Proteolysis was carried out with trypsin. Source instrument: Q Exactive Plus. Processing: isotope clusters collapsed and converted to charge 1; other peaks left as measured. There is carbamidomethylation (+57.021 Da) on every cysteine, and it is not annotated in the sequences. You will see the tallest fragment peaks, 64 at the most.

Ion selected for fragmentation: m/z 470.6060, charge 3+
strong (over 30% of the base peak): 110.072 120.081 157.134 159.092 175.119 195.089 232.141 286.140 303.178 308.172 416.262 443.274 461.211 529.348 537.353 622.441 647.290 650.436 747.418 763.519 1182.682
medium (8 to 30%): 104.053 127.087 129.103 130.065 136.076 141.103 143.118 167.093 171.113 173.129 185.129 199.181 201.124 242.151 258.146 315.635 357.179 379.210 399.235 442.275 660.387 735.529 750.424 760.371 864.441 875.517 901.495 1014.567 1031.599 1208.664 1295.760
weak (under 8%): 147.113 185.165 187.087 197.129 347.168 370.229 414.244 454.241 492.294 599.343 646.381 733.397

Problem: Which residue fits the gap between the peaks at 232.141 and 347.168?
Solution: Observed 115.027, residue mass 115.027, matched to aspartate (D).

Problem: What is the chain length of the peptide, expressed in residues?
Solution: It contains 12 residues.

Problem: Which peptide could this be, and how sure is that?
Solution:
1. VLRPAILWNDGR: high, 99%

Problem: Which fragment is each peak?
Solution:
159.092 immonium W
175.119 y1
185.165 a2
232.141 y2
315.635 y5-17^2+
347.168 y3
461.211 y4
537.353 b5
622.441 a6
647.290 y5
650.436 b6
735.529 a7
760.371 y6
763.519 b7

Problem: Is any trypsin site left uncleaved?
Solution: None.

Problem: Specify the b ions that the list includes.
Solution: b5, b6 and b7.

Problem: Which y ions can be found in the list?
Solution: y1, y2, y3, y4, y5 and y6.

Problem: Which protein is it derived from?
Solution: Xylulokinase (DN595_07955, A0AB37VNQ6), residues 89 to 100 (other genes whose proteins hold it: 1).